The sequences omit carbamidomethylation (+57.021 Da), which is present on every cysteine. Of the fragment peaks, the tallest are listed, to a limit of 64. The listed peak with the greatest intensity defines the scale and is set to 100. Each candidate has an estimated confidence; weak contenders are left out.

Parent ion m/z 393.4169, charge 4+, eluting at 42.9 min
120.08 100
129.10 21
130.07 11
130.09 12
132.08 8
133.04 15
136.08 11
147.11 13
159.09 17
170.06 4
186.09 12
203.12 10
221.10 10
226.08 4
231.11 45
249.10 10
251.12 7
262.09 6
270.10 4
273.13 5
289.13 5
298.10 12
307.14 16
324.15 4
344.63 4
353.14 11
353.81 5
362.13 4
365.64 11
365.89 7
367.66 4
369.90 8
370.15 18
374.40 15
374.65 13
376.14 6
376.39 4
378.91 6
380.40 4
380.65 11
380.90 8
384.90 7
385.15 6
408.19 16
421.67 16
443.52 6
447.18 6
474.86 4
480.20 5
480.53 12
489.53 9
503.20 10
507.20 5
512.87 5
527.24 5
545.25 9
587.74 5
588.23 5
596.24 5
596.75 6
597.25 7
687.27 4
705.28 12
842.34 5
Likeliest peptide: NQHWYHCHTCK (prob. 99%)
PTMs: only the fixed ones
Elemental formula: C67H91N23O18S2
Error: +2.0 ppm
Matched intensity: 35%
Organism: Trichoplusia ni
Measured neutral mass: 1569.638 Da
Peaks accounted for:
120.08 100 ?
129.10 21 y1-H2O+
130.07 11 ?
130.09 12 y1-NH3+
132.08 8 ?
133.04 15 immonium C(cam)
136.08 11 immonium Y
147.11 13 y1+
159.09 17 immonium W
170.06 4 ?
186.09 12 ?
203.12 10 ?
221.10 10 ?
226.08 4 b2-NH3+
231.11 45 ?
249.10 10 ?
251.12 7 ?
262.09 6 ?
270.10 4 ?
273.13 5 y4++
289.13 5 y2-H2O+
298.10 12 ?
307.14 16 y2+
324.15 4 ?
344.63 4 y5-NH3++
353.14 11 y5++
353.81 5 ?
362.13 4 ?
365.64 11 ?
365.89 7 ?
367.66 4 ?
369.90 8 ?
370.15 18 ?
374.40 15 ?
374.65 13 ?
376.14 6 ?
376.39 4 ?
378.91 6 ?
380.40 4 ?
380.65 11 ?
380.90 8 ?
384.90 7 ?
385.15 6 ?
408.19 16 y3+
421.67 16 y6++
443.52 6 y9+++
447.18 6 ?
474.86 4 ?
480.20 5 ?
480.53 12 ?
489.53 9 ?
503.20 10 y7++
507.20 5 ?
512.87 5 ?
527.24 5 y4-H2O+
545.25 9 y4+
587.74 5 ?
588.23 5 ?
596.24 5 y8++
596.75 6 y8++ isotope
597.25 7 y8++ 2nd isotope
687.27 4 y5-H2O+
705.28 12 y5+
842.34 5 y6+

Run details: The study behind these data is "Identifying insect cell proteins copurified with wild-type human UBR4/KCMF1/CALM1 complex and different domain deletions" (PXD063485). This one is from Trichoplusia ni. Recorded for this sample: strain: High Five cells; material: purified recombinant human UBR4/KCMF1/CALM1 complex with copurified insect proteins; extract: HisTrap affinity and size-exclusion purification. Peptides were produced with trypsin as the protease. The instrument in this experiment was Orbitrap Exploris 480; ions were fragmented by HCD.